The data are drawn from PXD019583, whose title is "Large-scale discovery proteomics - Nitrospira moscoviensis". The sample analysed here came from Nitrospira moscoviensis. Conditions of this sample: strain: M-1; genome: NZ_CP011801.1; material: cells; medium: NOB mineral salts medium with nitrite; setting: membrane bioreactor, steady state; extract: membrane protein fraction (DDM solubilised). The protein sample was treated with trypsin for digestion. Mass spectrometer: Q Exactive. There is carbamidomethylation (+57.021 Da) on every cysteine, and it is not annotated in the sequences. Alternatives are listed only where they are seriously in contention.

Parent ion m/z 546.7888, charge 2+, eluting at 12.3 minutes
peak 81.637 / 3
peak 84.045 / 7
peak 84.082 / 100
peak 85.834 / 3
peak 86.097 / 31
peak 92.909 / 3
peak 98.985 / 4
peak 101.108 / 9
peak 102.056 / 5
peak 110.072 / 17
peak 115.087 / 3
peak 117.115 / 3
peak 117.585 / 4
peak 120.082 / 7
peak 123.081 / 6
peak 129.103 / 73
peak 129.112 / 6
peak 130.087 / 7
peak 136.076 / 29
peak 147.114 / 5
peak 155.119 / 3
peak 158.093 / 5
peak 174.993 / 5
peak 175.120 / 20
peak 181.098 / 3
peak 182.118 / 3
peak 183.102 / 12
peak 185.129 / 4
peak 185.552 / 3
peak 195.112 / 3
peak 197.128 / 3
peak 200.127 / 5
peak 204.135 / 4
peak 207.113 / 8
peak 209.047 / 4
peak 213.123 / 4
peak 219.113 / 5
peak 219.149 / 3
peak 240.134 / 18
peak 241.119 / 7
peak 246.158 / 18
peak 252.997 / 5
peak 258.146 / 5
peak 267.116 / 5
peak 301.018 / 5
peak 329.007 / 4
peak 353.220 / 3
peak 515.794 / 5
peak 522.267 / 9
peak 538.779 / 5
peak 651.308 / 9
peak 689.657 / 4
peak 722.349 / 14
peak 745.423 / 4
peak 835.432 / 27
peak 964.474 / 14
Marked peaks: 84.045 imm(E-H2O), 84.082 imm(K-NH3), 86.097 imm(L/I), 101.108 a1, 102.056 imm(E), 120.082 imm(F), 129.112 imm(R), 158.093 y1-NH3, 175.120 y1, 213.123 b4-NH3^2, 240.134 b2-H2O, 241.119 b2-NH3, 246.158 y2, 258.146 b2, 353.220 b3-H2O, 522.267 y4, 651.308 y5, 722.349 y6, 835.432 y7, 964.474 y8
Peptide call: KELAEFEAR [very strong, 99%]
Molecular formula: C48H77N13O16
Calculated monoisotopic mass: 1091.5611 Da
Explained intensity: 54%
Bonds covered: 7 of 8
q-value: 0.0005
From protein: LysM domain-containing protein (NITMOv2_2298, A0A0K2GCW8)